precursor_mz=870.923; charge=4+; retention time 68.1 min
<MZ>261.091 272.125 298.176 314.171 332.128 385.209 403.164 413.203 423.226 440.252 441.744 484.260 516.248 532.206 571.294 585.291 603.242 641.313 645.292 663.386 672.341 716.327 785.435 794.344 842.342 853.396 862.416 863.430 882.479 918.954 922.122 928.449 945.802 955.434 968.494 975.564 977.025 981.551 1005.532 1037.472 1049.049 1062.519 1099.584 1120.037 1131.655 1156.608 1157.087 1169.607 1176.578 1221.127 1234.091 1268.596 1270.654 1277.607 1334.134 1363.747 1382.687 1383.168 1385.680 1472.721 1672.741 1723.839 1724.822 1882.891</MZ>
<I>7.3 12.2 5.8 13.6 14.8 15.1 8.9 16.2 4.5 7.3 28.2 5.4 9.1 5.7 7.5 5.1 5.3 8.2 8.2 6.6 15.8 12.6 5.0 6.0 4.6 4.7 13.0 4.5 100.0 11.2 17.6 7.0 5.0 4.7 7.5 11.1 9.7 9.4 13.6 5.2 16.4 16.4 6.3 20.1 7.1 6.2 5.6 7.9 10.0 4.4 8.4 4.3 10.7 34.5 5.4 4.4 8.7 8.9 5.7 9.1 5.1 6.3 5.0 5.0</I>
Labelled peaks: 484.26 y4, 571.29 y5 +S, 672.34 y6 +T, 785.44 y7 +L, 882.48 y8 +P, 441.74 y8²⁺, 981.55 y9 +V, 1169.61 y11 +GM, 1270.65 y12 +T, 1385.68 y13 +D, 1472.72 y14 +S, 1723.84 y17 +GGH, 862.42 y17²⁺, 918.95 y18²⁺ +I, 968.49 y19²⁺ +V, 1062.52 y21²⁺ +GM, 1120.04 y22²⁺ +D, 1176.58 y23²⁺ +I, 1234.09 y24²⁺ +D, 1277.61 y25²⁺ +S, 1334.13 y26²⁺ +I, 1382.69 y27²⁺ +P, 922.12 y27³⁺, 945.80 y28³⁺ +A, 314.17 b3 +LAE, 385.21 b4 +A, 516.25 b5 +M, 645.29 b6 +E, 716.33 b7 +A, 853.40 y17-H2O²⁺, 1268.60 y25-H2O²⁺, 261.09 int ME, 272.13 int AEA, 298.18 int PIS, 332.13 int EAM, 403.16 int AEAM, 413.20 int PISD, 641.31 int PISDID
Peptide call: LAEAMEAPISDIDGMVIGGHSDTGMVPLTSHATR picked at isotope +1
Confidence in the match: 90%
Other contenders: none close
Molecular formula: C146H239N41O51S3
Calculated mass: 3478.6531 Da
Explained intensity: 74%
Stretches of unproven order: L1-E3, G14-M15, G18-H20, G24-M25, H31-R34

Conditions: The sample originates from Maribacter sp. MAR_2009_72. Conditions of this sample: strain: MAR_2009_72 (DSM 29384); material: cells; medium: HaHa_100V with 0.3 g/L casamino acids; treatment: galactose; dose: 2 g/L; time: harvest at OD600 0.25. Proteolytic enzyme: trypsin. Mass spectrometer: Q Exactive HF. Fragmentation method: HCD.